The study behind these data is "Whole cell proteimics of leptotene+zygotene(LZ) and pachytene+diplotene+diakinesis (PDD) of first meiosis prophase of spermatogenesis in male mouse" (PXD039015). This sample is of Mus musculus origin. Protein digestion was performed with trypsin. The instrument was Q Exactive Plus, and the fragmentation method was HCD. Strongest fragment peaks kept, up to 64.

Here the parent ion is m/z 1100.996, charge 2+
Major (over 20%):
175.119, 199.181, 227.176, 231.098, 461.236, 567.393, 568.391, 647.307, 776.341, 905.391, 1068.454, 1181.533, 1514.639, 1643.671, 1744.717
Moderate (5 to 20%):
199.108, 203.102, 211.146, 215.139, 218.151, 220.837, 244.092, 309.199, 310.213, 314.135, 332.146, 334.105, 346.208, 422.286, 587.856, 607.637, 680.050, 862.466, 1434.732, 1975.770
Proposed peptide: LLTETEDW[+31.9898]LYEEGEDQAK (confidence 90%)
Chemical formula: C95H141N21O39
Explained intensity: 65%
Bond coverage: 12 of 17
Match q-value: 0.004
Residues whose order the peaks leave open: T3-E4, D7-W8, G13-E14, A17-K18
Fragment assignments: y2 218.151, y3 346.208, y4 461.236, y6 647.307, y7 776.341, y8 905.391, y9 1068.454, y10 1181.533, y12 1514.639, y13 1643.671, y14 1744.717, b2 227.176, b3-H2O 310.213, a2 199.181, internal TE-CO 203.102, internal LT 215.139, internal TE 231.098, internal DQ 244.092, internal TET-H2O 314.135, internal TET 332.146, internal DW[+31.9898] 334.105